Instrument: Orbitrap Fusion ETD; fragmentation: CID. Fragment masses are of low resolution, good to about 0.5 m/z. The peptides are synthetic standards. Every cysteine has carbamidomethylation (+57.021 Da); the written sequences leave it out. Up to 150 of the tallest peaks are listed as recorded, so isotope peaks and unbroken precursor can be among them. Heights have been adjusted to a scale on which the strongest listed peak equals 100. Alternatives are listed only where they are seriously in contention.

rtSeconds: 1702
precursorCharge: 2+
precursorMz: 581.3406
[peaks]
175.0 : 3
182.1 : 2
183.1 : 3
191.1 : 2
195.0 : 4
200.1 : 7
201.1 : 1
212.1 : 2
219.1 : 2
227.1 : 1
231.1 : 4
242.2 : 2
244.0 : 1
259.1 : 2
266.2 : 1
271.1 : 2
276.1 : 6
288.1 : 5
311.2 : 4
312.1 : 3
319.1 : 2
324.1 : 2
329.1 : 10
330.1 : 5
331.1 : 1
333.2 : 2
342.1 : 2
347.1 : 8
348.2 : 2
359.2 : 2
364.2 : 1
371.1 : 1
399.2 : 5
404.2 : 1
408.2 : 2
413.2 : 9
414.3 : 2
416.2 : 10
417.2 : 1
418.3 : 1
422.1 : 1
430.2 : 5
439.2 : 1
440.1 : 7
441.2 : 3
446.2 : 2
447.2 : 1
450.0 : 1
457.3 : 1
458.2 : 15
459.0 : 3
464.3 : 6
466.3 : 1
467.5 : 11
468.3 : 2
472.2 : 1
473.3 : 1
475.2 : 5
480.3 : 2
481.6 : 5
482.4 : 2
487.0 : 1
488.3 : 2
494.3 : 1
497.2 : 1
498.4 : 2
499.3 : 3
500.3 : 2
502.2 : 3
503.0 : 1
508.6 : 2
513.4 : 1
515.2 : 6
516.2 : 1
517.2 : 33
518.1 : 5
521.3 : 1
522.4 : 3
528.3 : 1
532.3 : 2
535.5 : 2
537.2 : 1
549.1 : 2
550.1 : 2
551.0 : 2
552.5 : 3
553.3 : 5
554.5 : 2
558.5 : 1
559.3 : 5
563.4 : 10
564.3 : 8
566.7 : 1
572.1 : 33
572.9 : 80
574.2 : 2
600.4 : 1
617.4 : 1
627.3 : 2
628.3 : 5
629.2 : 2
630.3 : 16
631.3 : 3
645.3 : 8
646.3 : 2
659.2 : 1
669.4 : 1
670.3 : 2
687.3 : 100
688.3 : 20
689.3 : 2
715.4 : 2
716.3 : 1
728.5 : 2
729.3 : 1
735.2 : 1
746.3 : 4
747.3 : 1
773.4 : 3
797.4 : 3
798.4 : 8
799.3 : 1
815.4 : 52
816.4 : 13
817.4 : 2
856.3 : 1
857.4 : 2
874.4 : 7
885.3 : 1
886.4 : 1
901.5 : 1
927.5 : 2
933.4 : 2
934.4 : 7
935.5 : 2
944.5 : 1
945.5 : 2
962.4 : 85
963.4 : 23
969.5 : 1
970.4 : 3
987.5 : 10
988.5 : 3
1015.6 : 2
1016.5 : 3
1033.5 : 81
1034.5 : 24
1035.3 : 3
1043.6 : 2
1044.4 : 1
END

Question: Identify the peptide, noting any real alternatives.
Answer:
- KAFQGLTQLR [almost certain, 99%]

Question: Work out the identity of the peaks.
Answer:
175.0,y1
288.1,y2
416.2,y3
517.2,y4
630.3,y5
687.3,y6
815.4,y7
962.4,y8
1033.5,y9
200.1,b2
347.1,b3
475.2,b4
532.3,b5
645.3,b6
746.3,b7
874.4,b8
987.5,b9
499.3,y4-H2O
797.4,y7-H2O
798.4,y7-NH3
1016.5,y9-NH3
182.1,b2-H2O
183.1,b2-NH3
329.1,b3-H2O
458.2,b4-NH3
515.2,b5-NH3
627.3,b6-H2O
628.3,b6-NH3
970.4,b9-NH3
572.1,p-H2O++
417.2,y3 M+1
459.0,b4-NH3 M+1
516.2,b5-NH3 M+1
518.1,y4 M+1
629.2,b6-NH3 M+1
631.3,y5 M+1
646.3,b6 M+1
688.3,y6 M+1
747.3,b7 M+1
799.3,y7-NH3 M+1
816.4,y7 M+1
963.4,y8 M+1
988.5,b9 M+1
1034.5,y9 M+1

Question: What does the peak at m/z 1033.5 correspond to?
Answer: What appears at m/z 1033.5 is y9, namely the last 9 residues (AFQGLTQLR), charge 1+.